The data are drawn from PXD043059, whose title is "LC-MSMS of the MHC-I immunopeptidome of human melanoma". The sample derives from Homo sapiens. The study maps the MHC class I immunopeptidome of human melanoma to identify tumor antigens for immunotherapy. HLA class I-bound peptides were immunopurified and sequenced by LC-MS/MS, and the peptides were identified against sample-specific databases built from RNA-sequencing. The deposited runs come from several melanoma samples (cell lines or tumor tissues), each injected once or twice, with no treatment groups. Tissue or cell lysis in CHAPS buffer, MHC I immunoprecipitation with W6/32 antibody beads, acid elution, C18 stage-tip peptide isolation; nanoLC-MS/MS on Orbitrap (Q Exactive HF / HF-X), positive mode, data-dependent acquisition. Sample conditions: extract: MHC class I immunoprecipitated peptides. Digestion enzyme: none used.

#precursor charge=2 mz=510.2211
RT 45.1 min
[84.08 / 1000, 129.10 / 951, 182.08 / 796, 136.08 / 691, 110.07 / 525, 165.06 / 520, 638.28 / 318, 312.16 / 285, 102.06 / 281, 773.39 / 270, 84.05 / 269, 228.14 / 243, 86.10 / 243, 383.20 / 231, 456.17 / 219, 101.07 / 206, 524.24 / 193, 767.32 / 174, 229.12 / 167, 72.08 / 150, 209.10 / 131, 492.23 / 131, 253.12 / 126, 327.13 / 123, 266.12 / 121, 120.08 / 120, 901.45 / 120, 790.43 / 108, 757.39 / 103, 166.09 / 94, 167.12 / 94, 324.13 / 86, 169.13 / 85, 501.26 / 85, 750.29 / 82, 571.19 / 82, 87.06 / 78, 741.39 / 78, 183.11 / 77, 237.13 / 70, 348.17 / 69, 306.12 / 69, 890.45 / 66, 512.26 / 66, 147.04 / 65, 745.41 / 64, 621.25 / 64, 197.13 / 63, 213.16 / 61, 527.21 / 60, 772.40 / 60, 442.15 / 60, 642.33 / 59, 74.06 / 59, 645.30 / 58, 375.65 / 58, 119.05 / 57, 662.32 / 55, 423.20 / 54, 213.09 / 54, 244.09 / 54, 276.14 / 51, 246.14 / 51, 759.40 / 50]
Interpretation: PVDPDNEAY [99%]
Modifications: none
Chemical formula: C44H62N10O18
Theoretical neutral mass: 1018.4244 Da
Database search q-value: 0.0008
Neutral mass: 1018.428 Da
Order taken from the database: P1-V2, P4-D5
What each peak is:
- 182.08: y1
- 253.12: y2
- 197.13: b2
- 312.16: b3
- 524.24: b5
- 638.28: b6
- 767.32: b7
- 621.25: b6-NH3
- 750.29: b7-NH3
- 169.13: a2
- 327.13: internal PDN
- 456.17: internal PDNE
- 72.08: Imm-V
- 84.05: Imm-E-H2O
- 87.06: Imm-N
- 102.06: Imm-E
- 136.08: Imm-Y